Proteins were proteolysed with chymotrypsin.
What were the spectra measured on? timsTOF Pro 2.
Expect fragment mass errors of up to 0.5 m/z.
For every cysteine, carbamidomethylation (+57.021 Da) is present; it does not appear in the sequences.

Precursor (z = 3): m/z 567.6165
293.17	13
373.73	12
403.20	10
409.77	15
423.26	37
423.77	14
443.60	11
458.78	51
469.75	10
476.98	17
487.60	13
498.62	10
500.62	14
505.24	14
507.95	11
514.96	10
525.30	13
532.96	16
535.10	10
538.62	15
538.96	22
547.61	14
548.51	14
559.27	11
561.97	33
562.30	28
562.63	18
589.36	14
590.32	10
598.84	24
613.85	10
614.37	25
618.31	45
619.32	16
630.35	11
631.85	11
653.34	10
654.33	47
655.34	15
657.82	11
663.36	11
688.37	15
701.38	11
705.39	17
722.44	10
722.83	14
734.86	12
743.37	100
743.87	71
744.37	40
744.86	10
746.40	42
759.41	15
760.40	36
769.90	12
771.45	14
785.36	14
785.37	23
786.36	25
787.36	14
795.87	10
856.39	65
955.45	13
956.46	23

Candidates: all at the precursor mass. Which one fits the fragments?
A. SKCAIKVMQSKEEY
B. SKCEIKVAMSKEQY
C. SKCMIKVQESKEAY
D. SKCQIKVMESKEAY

Option B, SKCEIKVAMSKEQY. Matched fragment ions of the b and y series: 6 for A, 15 for B, 5 for C and 5 for D.

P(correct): 99%
Explained peaks:
m/z 293.17: y2-NH3
m/z 373.73: b6 2+
m/z 423.26: b7 2+
m/z 458.78: b8 2+
m/z 505.24: b4
m/z 561.97: parent-H2O 3+
m/z 598.84: y10 2+
m/z 618.31: b5
m/z 619.32: b5 13C
m/z 631.85: b11 2+
m/z 654.33: y5
m/z 655.34: y5 13C
m/z 663.36: y11 2+
m/z 743.37: y12 2+
m/z 746.40: b6
m/z 760.40: b13 2+
m/z 785.37: y6
m/z 856.39: y7
m/z 955.45: y8